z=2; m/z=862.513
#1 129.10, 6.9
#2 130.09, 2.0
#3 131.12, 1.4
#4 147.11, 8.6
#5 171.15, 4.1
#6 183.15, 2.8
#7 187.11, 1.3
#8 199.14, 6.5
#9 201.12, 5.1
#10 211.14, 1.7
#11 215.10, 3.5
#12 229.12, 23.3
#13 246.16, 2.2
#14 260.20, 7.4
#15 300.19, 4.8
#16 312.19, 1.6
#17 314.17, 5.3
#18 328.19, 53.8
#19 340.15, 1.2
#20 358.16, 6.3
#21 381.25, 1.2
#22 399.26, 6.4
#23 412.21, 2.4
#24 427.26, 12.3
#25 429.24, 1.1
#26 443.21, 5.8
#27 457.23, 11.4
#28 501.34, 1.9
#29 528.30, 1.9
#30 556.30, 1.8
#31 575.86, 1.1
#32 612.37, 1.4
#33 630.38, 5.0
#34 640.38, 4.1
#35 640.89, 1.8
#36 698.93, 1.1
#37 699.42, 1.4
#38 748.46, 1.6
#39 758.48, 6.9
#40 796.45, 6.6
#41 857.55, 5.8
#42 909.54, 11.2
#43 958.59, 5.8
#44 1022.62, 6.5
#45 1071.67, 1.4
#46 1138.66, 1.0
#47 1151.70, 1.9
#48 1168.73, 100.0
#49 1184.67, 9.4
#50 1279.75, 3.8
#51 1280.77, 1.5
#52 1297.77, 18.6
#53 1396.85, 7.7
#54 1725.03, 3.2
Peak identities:
- y1 +K, 147.11
- y2 +I, 260.20
- y4 +QI, 501.34
- y5 +E, 630.38
- y6 +K, 758.48
- y7 +V, 857.55
- y8 +T, 958.59
- y9 +L, 1071.67
- y10 +P, 1168.73
- y11 +E, 1297.77
- y12 +V, 1396.85
- y12^2, 698.93
- y13^2 +V, 748.46
- b2 +LD, 229.12
- b3 +V, 328.19
- b4 +V, 427.26
- b5 +E, 556.30
- y1-H2O, 129.10
- y1-NH3, 130.09
- y5-H2O, 612.37
- y10-NH3, 1151.70
- y10-H2O^2, 575.86
- y11-H2O, 1279.75
- y11-H2O^2, 640.38
- a2, 201.12
- a3, 300.19
- a4, 399.26
- a5, 528.30
- int. VV-CO, 171.15
- int. PL-CO, 183.15
- int. DV-CO, 187.11
- int. VV, 199.14
- int. PL, 211.14
- int. DV, 215.10
- int. PLT, 312.19
- int. DVV, 314.17
- int. DVVE, 443.21
Assignment: LDVVEPLTVKEQIIK
Assignment confidence: 99%
Next best: none close
PTMs: none | Monoisotopic mass: 1723.0131 Da | Bonds covered: 12 of 14 | Organism: Nitrososphaera viennensis | Order not fixed by the main ion series: L1-D2, Q12-I13

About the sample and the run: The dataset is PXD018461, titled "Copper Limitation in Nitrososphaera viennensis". Origin (species): Nitrososphaera viennensis EN76. The sample: strain: EN76; material: cells; treatment: copper limitation (TETA chelator); time: 13 days; extract: TRIzol protein extract. Digestion: trypsin. MS used: Q Exactive Plus. Multiply charged fragments may be listed at their singly charged m/z, since the data were charge-deconvoluted.